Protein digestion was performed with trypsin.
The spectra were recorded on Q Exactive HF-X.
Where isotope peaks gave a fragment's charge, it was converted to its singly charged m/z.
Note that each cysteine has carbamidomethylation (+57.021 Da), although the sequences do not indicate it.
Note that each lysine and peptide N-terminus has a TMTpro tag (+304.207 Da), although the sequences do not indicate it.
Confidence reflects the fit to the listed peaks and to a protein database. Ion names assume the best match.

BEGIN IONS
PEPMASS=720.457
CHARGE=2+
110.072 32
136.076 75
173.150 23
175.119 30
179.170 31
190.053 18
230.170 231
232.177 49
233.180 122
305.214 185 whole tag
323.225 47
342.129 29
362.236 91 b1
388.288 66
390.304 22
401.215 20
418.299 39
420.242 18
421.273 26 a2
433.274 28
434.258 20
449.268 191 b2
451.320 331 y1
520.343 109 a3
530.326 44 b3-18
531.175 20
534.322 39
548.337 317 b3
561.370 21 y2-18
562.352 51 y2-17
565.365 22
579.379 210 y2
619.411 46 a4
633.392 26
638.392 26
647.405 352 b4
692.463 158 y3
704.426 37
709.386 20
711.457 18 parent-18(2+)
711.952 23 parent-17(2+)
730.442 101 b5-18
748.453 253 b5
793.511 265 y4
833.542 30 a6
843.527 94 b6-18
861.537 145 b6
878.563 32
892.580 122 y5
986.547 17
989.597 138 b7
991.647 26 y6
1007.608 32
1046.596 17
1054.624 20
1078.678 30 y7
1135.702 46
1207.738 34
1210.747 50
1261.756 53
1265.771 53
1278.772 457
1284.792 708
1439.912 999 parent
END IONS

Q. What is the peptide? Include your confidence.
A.
  GSVVTLQK, 0.99

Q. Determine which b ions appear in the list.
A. b1, b2, b3, b4, b5, b6 and b7.

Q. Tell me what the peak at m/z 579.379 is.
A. The ion y2 gives the peak at m/z 579.379; it corresponds to the last 2 residues (QK), charge 1+.